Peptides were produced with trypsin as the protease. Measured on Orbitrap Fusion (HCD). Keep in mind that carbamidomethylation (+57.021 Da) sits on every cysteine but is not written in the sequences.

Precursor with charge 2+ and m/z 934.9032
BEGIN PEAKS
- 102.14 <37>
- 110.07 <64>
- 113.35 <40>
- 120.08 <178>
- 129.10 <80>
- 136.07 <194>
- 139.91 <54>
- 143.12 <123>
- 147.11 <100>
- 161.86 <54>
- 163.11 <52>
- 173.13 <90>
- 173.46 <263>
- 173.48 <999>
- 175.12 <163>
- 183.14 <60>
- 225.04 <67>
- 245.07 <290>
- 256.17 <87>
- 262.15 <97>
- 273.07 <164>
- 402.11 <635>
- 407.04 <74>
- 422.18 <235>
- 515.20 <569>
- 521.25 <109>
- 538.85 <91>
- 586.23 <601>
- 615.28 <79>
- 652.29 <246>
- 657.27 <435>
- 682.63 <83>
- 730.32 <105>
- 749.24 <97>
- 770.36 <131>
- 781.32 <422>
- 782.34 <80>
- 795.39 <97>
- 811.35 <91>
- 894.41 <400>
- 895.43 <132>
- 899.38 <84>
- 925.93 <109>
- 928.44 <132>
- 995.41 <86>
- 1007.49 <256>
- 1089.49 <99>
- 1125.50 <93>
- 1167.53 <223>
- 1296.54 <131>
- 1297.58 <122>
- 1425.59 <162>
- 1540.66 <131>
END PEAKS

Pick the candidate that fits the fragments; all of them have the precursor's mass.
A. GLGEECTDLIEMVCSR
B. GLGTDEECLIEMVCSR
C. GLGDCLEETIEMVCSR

GLGTDEECLIEMVCSR, choice B.

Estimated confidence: strong, 90%
Explained peaks: 175.12 [y1], 262.15 [y2], 422.18 [y3], 521.25 [y4], 652.29 [y5], 781.32 [y6], 894.41 [y7], 1007.49 [y8], 1167.53 [y9], 1425.59 [y11], 1540.66 [y12], 143.12 [a2]